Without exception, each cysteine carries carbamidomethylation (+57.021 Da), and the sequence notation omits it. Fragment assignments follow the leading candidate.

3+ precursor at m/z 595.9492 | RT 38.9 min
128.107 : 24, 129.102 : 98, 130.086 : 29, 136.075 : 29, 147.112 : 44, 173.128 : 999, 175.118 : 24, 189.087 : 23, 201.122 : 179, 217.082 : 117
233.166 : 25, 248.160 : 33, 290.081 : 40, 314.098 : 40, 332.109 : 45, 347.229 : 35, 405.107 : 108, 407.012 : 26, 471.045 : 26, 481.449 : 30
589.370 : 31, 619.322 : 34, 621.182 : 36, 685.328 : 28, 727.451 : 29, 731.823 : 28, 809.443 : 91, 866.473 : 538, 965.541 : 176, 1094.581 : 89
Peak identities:
173.128  a2
866.473  y7
201.122  b2
965.541  y8
217.082  int. SE
405.107  int. EDC
129.102  y1-H2O
809.443  y6
1094.581  y9
332.109  int. SED
147.112  y1
290.081  int. CE
314.098  int. SED-H2O
347.229  y3
248.160  y2
589.370  y4
136.075  Imm-Y
130.086  y1-NH3
685.328  y11++
189.087  int. SE-CO
Top candidate: SLSEDCEVGGYK[GG]VTK (99%)
Explained intensity: 91% | Cleavages seen: 10 of 14 | Species: Mus musculus | Precursor neutral mass: 1784.826 Da

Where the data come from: Source species: Mus musculus. Sample details: material: macrophages; treatment: lipopolysaccharide; extract: K-ε-GG ubiquitin remnant peptide enrichment. Digestion protease: trypsin. Measured on Q Exactive (HCD).